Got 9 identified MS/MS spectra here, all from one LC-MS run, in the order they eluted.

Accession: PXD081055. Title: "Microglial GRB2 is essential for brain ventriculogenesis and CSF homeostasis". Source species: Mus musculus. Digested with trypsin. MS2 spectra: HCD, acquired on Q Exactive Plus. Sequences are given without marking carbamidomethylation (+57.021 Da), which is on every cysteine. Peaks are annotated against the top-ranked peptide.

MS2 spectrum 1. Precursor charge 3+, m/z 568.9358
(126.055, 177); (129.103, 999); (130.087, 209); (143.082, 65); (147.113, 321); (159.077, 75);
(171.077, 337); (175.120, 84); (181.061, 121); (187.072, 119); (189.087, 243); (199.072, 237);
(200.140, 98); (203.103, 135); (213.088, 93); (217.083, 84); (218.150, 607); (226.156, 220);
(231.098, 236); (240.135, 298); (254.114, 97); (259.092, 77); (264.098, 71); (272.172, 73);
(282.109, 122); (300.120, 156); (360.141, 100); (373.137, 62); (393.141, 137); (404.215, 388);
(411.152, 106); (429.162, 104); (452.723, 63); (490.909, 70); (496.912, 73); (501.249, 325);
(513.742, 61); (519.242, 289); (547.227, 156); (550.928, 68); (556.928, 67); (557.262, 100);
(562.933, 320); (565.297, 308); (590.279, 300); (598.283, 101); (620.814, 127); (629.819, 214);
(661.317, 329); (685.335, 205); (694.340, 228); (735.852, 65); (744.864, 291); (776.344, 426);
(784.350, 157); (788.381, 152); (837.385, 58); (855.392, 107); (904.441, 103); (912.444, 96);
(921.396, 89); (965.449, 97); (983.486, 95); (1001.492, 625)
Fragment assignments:
y1 147.113
y2 218.150
y4 404.215
y5 519.242
y6 590.279
y7 661.317
y8 776.344
y9 904.441
y9^2+ 452.723
y10 1001.492
y10^2+ 501.249
y11^2+ 565.297
y12^2+ 629.819
y13^2+ 694.340
y14^2+ 744.864
y14^3+ 496.912
y15^2+ 788.381
b2 217.083
y1-18 129.103
y1-17 130.087
y2-18 200.140
y10-18 983.486
y12-18^2+ 620.814
y13-18^2+ 685.335
y14-18^2+ 735.852
b2-18 199.072
b3-18 300.120
b4-18 429.162
b9-18^2+ 513.742
a2 189.087
precursor-18^3+ 562.933
internal AA 143.082
internal DA-28 159.077
internal DA 187.072
internal TE-28 203.103
internal TE-18 213.088
internal KP 226.156
internal TE 231.098
internal EE 259.092
internal TEE 360.141
internal DAAD 373.137
internal PKDAAD 598.283
Assignment: ESTEEKPKDAADGEAK
Est. probability: 0.99

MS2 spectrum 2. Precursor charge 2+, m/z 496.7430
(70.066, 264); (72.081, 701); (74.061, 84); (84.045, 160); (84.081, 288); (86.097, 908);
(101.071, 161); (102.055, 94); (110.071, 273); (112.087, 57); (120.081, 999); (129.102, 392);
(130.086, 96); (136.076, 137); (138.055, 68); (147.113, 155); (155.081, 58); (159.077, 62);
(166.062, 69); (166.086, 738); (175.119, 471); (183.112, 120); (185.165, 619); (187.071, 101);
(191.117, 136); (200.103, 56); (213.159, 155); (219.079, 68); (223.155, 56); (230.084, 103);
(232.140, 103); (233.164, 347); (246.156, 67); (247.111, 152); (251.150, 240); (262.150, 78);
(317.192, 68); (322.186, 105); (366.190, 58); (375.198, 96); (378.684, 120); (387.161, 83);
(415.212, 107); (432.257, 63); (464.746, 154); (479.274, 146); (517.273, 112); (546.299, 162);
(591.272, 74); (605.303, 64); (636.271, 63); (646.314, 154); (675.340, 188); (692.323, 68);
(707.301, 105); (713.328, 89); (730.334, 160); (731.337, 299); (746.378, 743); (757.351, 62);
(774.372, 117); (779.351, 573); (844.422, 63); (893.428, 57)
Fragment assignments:
y1 175.119
y2 232.140
y4 432.257
y5 546.299
y6 675.340
y7 746.378
b2 247.111
b2-64 183.112
precursor-64^2+ 464.746
imm(V) 72.081
imm(E-18) 84.045
imm(L/I) 86.097
imm(E) 102.055
imm(R-17) 112.087
Assignment: VM[Oxidation]AENSIGR
Est. probability: 0.99

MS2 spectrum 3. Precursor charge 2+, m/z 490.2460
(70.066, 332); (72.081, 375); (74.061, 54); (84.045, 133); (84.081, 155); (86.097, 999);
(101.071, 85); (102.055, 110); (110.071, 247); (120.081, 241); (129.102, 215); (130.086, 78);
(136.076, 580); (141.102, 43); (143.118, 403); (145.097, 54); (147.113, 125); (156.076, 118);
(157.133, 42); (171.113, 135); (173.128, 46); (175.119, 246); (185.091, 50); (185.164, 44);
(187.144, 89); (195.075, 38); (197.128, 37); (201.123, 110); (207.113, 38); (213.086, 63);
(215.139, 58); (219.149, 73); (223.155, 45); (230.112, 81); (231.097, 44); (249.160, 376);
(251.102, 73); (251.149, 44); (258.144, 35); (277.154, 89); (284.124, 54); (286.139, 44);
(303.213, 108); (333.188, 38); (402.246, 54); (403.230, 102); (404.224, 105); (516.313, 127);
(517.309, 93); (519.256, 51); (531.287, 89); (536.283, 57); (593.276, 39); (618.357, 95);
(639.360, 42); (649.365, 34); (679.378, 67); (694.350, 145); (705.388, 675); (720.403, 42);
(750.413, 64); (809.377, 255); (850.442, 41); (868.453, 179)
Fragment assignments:
y1 175.119
y3 402.246
y4 531.287
y5 694.350
y6 809.377
b2 171.113
b3 286.139
a2 143.118
a3 258.144
imm(V) 72.081
imm(E-18) 84.045
imm(L/I) 86.097
imm(E) 102.055
imm(Y) 136.076
Assignment: AVDYELNR
Est. probability: 0.99

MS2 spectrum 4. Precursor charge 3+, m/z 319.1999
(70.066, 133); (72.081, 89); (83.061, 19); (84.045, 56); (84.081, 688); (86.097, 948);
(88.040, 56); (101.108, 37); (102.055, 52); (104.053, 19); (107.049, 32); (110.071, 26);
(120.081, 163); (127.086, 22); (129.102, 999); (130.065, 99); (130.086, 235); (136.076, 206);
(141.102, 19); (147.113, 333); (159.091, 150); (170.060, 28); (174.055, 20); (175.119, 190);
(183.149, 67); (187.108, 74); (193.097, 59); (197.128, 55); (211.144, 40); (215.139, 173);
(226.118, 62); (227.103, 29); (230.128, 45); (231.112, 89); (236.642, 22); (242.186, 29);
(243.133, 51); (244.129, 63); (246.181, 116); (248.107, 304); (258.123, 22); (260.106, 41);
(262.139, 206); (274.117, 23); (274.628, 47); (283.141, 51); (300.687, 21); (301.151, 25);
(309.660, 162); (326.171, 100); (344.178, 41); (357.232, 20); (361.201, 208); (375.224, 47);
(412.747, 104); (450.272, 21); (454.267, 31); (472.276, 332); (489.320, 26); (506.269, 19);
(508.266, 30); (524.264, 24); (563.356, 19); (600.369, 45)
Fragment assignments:
y1 147.113
y2 262.139
y3 375.224
y4 472.276
y4^2+ 236.642
y5 600.369
y5^2+ 300.687
y6^2+ 357.232
b2 243.133
y1-18 129.102
y1-17 130.086
y2-18 244.129
y4-18 454.267
y7-18^2+ 412.747
b5-18 563.356
a2 215.139
internal PID 326.171
imm(P) 70.066
imm(E-18) 84.045
imm(K-17) 84.081
imm(L/I) 86.097
imm(D) 88.040
imm(K) 101.108
imm(E) 102.055
Assignment: LELKPIDK
Est. probability: 0.99

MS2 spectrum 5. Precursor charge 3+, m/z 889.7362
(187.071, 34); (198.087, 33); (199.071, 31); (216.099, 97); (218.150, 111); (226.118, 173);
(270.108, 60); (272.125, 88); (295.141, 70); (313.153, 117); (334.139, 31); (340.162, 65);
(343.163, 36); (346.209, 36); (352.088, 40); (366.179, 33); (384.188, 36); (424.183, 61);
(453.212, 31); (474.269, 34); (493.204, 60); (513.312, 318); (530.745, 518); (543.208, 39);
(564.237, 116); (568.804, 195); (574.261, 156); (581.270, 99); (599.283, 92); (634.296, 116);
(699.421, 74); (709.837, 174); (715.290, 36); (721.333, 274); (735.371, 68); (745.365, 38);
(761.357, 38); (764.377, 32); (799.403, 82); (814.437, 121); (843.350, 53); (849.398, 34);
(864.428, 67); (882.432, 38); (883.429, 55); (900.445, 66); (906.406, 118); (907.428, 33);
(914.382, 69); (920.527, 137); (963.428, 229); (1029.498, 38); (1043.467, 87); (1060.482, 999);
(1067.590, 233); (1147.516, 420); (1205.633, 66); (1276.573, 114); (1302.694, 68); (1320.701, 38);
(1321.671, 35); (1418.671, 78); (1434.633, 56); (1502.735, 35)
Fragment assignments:
y2 218.150
y3 346.209
y4 474.269
y5 634.296
y6 721.333
y7 849.398
y8 906.406
y9 963.428
y10 1060.482
y10^2+ 530.745
y11 1147.516
y11^2+ 574.261
y12 1276.573
y14 1434.633
b2 216.099
b3 313.153
b6 599.283
b8 799.403
b9 900.445
y10-17 1043.467
b2-18 198.087
b2-17 199.071
b3-18 295.141
b4-17 424.183
b6-18 581.270
b9-18 882.432
b9-17 883.429
b10-18 1029.498
internal GE 187.071
internal PQ 226.118
internal FGE 334.139
internal PGGQ 340.162
internal PQSA 384.188
Assignment: QSPQSASLTFGEGTESPGGQSCQQAK
Est. probability: 0.99

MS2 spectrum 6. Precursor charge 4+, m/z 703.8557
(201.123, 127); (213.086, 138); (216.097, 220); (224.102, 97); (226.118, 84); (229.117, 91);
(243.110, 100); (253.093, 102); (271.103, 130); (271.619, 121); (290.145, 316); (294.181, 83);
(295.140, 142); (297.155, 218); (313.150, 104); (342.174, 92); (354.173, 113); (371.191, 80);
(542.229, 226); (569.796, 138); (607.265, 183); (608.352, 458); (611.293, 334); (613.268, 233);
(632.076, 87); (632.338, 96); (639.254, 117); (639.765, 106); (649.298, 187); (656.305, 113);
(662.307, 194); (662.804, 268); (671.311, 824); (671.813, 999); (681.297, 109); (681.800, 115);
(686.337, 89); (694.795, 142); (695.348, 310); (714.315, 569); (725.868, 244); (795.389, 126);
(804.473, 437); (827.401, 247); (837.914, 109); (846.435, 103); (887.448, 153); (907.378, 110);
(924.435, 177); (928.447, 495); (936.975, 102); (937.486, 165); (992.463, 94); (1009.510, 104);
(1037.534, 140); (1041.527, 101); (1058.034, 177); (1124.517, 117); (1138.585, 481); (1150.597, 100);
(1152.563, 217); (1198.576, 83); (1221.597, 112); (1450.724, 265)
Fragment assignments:
y2 290.145
y4 542.229
y4^2+ 271.619
y5 613.268
y6 714.315
y7 827.401
y8 928.447
y9 1041.527
y10^2+ 569.796
y13 1450.724
y13^2+ 725.868
y16^2+ 887.448
y17^2+ 936.975
y19^2+ 1058.034
b12 1138.585
b17^2+ 837.914
b4-18 271.103
internal GPA 226.118
internal PSQ-18 295.140
internal PAQ 297.155
internal PSQ 313.150
internal NQV 342.174
Assignment: GSSGPAQINQVVSHPSQPLTITAHDDR
Est. probability: 0.99

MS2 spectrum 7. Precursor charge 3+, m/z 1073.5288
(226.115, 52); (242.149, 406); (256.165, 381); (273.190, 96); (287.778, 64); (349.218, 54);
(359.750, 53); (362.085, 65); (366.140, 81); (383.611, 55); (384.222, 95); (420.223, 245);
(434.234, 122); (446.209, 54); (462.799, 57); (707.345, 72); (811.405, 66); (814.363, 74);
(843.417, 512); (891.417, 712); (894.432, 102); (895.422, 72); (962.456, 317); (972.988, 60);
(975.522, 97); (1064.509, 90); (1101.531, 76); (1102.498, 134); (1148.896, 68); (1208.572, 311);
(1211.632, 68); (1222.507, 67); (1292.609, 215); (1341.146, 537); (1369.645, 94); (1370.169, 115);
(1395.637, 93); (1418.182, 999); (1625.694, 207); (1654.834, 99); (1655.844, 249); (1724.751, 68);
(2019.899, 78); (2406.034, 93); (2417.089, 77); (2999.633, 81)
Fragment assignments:
y4 434.234
y7 707.345
y9 891.417
y9^2+ 446.209
y10 962.456
y14 1395.637
y16 1625.694
y17 1724.751
y20 2019.899
y24^2+ 1208.572
y26^2+ 1292.609
y27^2+ 1341.146
y28^2+ 1369.645
y29^2+ 1418.182
b3 256.165
b4 384.222
internal LQ 242.149
internal PGPPA 420.223
Assignment: AALQPGPPAPVTVTGHVTESSCVAPSGTDATSR
Est. probability: 0.90

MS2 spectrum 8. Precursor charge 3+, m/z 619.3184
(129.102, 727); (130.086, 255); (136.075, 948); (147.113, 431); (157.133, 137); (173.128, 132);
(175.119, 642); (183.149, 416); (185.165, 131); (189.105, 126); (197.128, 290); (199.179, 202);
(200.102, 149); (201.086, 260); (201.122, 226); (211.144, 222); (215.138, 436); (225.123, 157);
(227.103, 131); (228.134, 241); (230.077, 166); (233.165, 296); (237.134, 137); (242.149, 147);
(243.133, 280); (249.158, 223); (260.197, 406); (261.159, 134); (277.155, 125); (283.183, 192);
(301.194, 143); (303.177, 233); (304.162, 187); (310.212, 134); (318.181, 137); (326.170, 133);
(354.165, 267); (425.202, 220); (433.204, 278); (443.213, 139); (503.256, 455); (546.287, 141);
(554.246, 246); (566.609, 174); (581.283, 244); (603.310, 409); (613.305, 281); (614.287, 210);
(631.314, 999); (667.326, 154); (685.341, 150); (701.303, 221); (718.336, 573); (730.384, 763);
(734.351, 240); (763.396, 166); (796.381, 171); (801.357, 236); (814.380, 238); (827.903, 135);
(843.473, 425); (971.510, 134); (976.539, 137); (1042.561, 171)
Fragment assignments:
y1 175.119
y2 303.177
y4 503.256
y5 631.314
y6 730.384
y7 843.473
y9 1042.561
b2 243.133
b4 443.213
b6 685.341
b7 814.380
y5-17 614.287
b2-18 225.123
b3-18 354.165
b4-18 425.202
b5-18 554.246
b6-18 667.326
a2 215.138
Assignment: ELEAELEAQLVQAEQR
Est. probability: 0.99

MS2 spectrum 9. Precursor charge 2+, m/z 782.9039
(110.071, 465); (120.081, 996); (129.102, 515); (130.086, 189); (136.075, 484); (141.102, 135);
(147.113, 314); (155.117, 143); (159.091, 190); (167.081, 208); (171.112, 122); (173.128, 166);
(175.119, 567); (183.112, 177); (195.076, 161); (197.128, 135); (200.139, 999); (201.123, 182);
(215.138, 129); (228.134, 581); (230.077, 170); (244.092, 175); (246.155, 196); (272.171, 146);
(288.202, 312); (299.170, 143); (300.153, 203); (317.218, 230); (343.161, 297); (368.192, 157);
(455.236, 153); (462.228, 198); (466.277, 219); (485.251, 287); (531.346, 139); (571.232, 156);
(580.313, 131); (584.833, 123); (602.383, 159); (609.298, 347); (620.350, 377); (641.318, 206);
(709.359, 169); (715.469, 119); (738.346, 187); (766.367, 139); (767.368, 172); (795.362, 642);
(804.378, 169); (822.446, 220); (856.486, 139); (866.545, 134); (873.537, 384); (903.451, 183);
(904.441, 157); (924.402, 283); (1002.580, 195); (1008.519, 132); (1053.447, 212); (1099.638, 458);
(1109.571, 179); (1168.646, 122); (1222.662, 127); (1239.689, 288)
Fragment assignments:
y1 175.119
y2 272.171
y4 466.277
y6 709.359
y7 822.446
y8 1008.519
y9 1109.571
y10 1222.662
b2 230.077
b3 343.161
imm(W) 159.091
Assignment: NDLLTWIENPPPR
Est. probability: 0.90